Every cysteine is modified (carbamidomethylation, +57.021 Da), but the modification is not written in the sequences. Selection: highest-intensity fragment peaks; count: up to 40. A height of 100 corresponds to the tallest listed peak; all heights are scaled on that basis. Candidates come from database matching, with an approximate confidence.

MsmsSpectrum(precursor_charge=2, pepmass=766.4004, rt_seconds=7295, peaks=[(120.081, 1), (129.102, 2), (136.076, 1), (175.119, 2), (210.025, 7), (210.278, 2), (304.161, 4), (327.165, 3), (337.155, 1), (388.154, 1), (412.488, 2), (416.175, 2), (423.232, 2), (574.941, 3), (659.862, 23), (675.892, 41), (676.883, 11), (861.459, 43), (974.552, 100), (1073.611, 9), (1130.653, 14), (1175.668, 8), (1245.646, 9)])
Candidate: ADTNGVITTLLEER (0.90)
PTMs: none; Calculated mass: 1530.7890 Da; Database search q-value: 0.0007; Protein: Uncharacterized protein (CHLRE_10g424450v5, A8ICB0); Residues: 296-309; Precursor neutral mass: 1530.786 Da
Assigned peaks: 175.119 is y1, 304.161 is y2, 416.175 is y3-NH3, 861.459 is y7, 974.552 is y8, 1073.611 is y9, 1130.653 is y10

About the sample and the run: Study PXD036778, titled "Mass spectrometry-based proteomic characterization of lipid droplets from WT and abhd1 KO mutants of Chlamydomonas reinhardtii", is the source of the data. The sample comes from Chlamydomonas reinhardtii. Sample details: material: isolated lipid droplets; treatment: nitrogen starvation; genotype: wild type. The protease used was trypsin. MS used: Q Exactive HF.